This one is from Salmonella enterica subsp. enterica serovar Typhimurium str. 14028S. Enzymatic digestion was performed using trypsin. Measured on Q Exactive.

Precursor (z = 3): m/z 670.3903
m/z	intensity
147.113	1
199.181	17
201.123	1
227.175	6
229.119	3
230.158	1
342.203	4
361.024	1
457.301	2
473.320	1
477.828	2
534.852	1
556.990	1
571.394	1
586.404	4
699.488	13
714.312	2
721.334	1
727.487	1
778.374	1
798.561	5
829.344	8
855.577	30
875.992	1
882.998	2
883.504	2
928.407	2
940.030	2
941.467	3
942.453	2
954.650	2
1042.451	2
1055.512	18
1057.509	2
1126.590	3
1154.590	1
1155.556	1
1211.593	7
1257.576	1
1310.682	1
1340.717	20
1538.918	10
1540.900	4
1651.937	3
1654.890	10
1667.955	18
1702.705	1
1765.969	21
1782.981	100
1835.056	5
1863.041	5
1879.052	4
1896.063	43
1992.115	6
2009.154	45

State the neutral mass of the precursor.
Neutral mass = 3 × (m/z − 1.00728) = 2008.149 Da.

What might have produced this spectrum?
LLDEGRAGENVGVLLRGIK
Match probability: 0.99

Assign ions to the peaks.
- y1, 147.113
- a2, 199.181
- int(LD-CO), 201.123
- b2, 227.175
- int(LD), 229.119
- b3, 342.203
- y4, 473.320
- y9(2+), 477.828
- y10(2+), 534.852
- y5, 586.404
- y6, 699.488
- y7, 798.561
- y8, 855.577
- y17-H2O(2+), 882.998
- y17-H2O(2+) 13C, 883.504
- y18-NH3(2+), 940.030
- b9, 941.467
- y9, 954.650
- b10, 1055.512
- a11, 1126.590
- b11, 1154.590
- b12, 1211.593
- b13, 1310.682
- y15, 1538.918
- y16, 1667.955
- y17-NH3, 1765.969
- y17, 1782.981
- a18, 1835.056
- b18, 1863.041
- y18-NH3, 1879.052
- y18, 1896.063
- precursor, 2009.154